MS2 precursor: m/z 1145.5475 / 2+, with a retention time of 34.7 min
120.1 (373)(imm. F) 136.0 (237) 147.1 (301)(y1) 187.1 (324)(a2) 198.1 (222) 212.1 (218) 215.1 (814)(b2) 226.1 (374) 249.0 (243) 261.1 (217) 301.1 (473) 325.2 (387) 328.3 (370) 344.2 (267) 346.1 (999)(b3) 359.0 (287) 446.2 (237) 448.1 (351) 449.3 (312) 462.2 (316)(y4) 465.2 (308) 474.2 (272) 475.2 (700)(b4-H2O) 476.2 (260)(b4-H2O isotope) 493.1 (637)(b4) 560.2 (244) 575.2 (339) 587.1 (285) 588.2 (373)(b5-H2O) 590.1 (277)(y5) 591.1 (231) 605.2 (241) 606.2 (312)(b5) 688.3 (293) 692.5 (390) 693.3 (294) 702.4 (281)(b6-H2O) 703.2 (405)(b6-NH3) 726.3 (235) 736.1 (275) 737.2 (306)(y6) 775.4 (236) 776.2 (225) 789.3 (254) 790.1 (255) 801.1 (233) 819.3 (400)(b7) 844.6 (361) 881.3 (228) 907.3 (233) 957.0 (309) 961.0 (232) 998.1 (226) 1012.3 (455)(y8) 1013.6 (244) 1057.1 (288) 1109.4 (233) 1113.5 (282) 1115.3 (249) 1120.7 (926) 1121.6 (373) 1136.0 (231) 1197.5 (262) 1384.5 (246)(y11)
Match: TLMFINVSPFQDC(cam)FQESVK
Assignment confidence: very high
PTMs: carbamidomethylation on C13
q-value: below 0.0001
From protein: Protein claret segregational (ncd, P20480)
Residues: 641-659
Precursor neutral mass: 2289.080 Da

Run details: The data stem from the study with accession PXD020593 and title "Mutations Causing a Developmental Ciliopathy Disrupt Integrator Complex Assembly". The study covers Drosophila melanogaster and Homo sapiens. Sample details: strain: S2. Proteolytic enzyme: trypsin. The experiment used Orbitrap Fusion as its mass spectrometer. Fragment tolerance: 0.5 m/z.